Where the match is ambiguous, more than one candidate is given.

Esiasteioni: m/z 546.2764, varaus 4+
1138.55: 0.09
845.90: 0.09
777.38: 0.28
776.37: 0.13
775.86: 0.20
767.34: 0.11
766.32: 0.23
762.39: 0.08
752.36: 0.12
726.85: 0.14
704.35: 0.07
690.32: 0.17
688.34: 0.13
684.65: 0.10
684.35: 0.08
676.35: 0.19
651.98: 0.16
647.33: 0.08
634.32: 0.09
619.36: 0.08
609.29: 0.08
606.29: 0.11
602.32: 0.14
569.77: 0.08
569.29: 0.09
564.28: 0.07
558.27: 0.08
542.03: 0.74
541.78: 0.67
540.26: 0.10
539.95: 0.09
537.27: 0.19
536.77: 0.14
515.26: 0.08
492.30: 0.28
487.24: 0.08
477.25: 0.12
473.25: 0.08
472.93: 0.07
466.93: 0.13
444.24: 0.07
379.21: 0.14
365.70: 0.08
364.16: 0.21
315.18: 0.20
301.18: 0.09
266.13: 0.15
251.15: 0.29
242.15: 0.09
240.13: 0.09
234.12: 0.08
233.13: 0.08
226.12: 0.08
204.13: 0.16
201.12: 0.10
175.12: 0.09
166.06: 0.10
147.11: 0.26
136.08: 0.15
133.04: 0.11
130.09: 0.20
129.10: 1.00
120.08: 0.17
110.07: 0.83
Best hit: HQIIHTGEKPFKC[Carbamidomethyl]EIC[Carbamidomethyl]GK
Conf.: 0.99
Mods: carbamidomethylation on C13 and carbamidomethylation on C16 | Elemental formula: C95H152N28O27S2 | Matched intensity: 64% | Cleavages seen: 12 of 17 | Observed mass: 2181.076 Da | Residues the ladder does not order: H1-Q2, G7-K9, P10-K12
Fragment ions:
129.10: y1-H2O
110.07: immonium H
542.03: p-NH3++++
541.78: p-H2O++++
251.15: int IH
777.38: y13++
492.30: b4
147.11: y1
766.32: y6
364.16: y3
315.18: b5++
130.09: y1-NH3
120.08: immonium F
204.13: y2
266.13: b2
379.21: b3
726.85: y12++
477.25: y4
133.04: immonium C(cam)
606.29: y5
1138.55: y9
242.15: int QI
845.90: y14++
569.29: b14+++
569.77: y9++
365.70: b6++
472.93: b12+++
564.28: y14+++

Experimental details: Acquired with HCD fragmentation. Sample: chemically synthesised peptides.